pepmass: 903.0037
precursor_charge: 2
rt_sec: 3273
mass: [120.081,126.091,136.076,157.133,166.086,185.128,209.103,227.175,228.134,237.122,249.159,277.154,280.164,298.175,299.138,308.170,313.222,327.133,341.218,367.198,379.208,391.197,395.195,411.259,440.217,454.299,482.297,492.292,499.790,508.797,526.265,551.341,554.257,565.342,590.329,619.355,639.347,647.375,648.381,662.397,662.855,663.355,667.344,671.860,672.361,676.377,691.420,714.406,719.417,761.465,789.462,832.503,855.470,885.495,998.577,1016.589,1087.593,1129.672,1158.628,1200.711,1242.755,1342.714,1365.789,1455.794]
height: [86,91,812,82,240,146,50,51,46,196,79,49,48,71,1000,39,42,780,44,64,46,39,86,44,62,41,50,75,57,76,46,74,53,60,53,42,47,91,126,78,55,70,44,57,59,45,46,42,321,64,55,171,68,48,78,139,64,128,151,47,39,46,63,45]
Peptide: YYIGGILK(+42.01)HAPSLLAF
Reliability: 0.99
PTMs: acetylation on K8 | Formula: C89H133N19O21 | Error: +0.3 ppm | Matched intensity: 73% | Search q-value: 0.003 | Species: Streptomyces coelicolor | Measured neutral mass: 1803.993 Da | Stretches of unproven order: L7-K8, P11-S12
Interpreted peaks: 166.086 = y1; 237.122 = y2; 647.375 = y6; 855.470 = y8; 1365.789 = y13; 327.133 = b2; 440.217 = b3; 554.257 = b5; 667.344 = b6; 1087.593 = b9; 1158.628 = b10; 1342.714 = b12; 671.860 = b12²⁺; 1455.794 = b13; 662.855 = b12-H2O²⁺; 299.138 = a2; 526.265 = a5; 639.347 = a6; 157.133 = LA-CO internal; 185.128 = LA internal; 209.103 = HA internal; 227.175 = IL internal; 228.134 = IGG internal; 249.159 = YI-CO internal; 277.154 = YI internal; 280.164 = PSL-H2O internal; 298.175 = PSL internal; 308.170 = K(+42.01)H internal; 341.218 = IGGI internal; 379.208 = K(+42.01)HA internal; 391.197 = YIGG internal; 411.259 = PSLL internal; 454.299 = GILK(+42.01) internal; 482.297 = PSLLA internal; 492.292 = LK(+42.01)HA internal; 120.081 = immonium F; 126.091 = immonium K(ac)-NH3; 136.076 = immonium Y; 663.355 = b12-H2O²⁺ isotope; 672.361 = b12²⁺ isotope

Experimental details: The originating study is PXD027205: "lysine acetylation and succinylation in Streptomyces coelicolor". The sample originates from Streptomyces coelicolor. Recorded for this sample: strain: M145; material: mycelium cells; medium: TSB with 50 mM glucose; time: log phase, 2 days. The enzyme used for digestion was trypsin. Mass spectrometer: Q Exactive HF-X. Fragmentation method: HCD.